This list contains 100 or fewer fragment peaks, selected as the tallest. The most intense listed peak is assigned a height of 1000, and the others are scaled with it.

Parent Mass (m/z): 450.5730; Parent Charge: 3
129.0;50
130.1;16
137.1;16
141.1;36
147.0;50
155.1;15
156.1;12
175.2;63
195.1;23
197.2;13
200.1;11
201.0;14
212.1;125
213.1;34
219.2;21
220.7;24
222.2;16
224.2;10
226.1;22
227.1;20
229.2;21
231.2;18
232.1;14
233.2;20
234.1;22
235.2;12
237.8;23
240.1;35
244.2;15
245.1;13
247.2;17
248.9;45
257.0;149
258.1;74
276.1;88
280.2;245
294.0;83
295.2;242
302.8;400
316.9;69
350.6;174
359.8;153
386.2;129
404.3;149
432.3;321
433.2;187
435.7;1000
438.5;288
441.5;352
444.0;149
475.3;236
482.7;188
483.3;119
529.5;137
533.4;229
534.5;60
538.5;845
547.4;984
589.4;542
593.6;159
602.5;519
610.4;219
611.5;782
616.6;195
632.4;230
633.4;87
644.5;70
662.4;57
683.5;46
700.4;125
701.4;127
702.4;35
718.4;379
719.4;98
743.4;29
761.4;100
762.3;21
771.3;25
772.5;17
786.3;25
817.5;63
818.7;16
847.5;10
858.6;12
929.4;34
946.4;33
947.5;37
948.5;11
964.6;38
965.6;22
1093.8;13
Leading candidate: [+57.0215]-AKEFVENAKEK
ID confidence: 90%
Modifications: carbamidomethylation on the N-terminus | Chemical formula: C59H96N16O20 | Intensity explained: 52% | Backbone bonds with an ion: 10 of 10 | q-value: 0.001 | Protein's organism: Staphylococcus aureus | Measured neutral mass: 1348.697 Da | Order not fixed by the main ion series: none
Identified fragments:
mz,ion
547.4,y9²⁺
611.5,y10²⁺
589.4,y5
602.5,b10²⁺
718.4,y6
438.5,b7²⁺
295.2,y5²⁺
475.3,y4
632.4,b5
533.4,b4
482.7,y8²⁺
593.6,b10-H2O²⁺
359.8,y6²⁺
404.3,y3
386.2,b3
701.4,y6-NH3
700.4,y6-H2O
761.4,b6
719.4,y6 isotope
276.1,y2
633.4,b5 isotope
817.5,y7
534.5,b4 isotope
147.0,y1
964.6,y8
947.5,y8-NH3
702.4,y6-NH3 isotope
946.4,b8
743.4,b6-H2O
965.6,y8 isotope
229.2,a2
762.3,b6 isotope
818.7,y7 isotope
948.5,y8-NH3 isotope

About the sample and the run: Biological source: Staphylococcus aureus subsp. aureus str. Newman. Conditions of this sample: strain: Newman; material: cells; medium: chemically defined medium without methionine; treatment: methionine addition after methionine deprivation; dose: 10 mM methionine. Proteolytic enzyme: trypsin. MS2 resolution: low (0.5 m/z tolerance).